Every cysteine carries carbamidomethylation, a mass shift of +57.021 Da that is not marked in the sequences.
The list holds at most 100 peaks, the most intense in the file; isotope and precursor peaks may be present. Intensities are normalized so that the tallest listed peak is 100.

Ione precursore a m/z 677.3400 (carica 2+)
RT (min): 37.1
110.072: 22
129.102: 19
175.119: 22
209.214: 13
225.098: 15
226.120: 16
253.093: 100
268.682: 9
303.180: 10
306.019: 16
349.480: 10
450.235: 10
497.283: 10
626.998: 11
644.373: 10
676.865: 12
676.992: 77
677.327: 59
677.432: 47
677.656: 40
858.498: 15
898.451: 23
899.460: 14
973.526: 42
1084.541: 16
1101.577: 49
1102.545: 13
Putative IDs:
1) DHQDTLLEVQR: 0.99
Modified residues: none
Protein match: Unconventional myosin-VIIb (MYO7B, Q6PIF6)
Location: 749-759
Taxon: Homo sapiens
Observed mass: 1352.665 Da
Labelled peaks: 110.072 [imm(H)], 175.119 [y1], 225.098 [a2], 253.093 [b2], 303.180 [y2], 644.373 [y5], 858.498 [y7], 973.526 [y8], 1084.541 [y9-NH3], 1101.577 [y9]

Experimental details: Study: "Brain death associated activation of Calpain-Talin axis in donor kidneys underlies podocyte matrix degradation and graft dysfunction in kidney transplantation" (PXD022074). This sample is of Homo sapiens origin. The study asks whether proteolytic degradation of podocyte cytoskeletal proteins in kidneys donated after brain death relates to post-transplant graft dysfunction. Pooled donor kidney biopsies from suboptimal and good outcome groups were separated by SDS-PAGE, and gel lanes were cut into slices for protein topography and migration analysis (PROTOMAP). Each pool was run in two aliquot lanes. Recorded for this sample: run type: fraction series; material: kidney cortex biopsy, pooled; fraction: gel slice 04. Digestion of the proteins employed trypsin. Acquisition instrument: Q Exactive HF.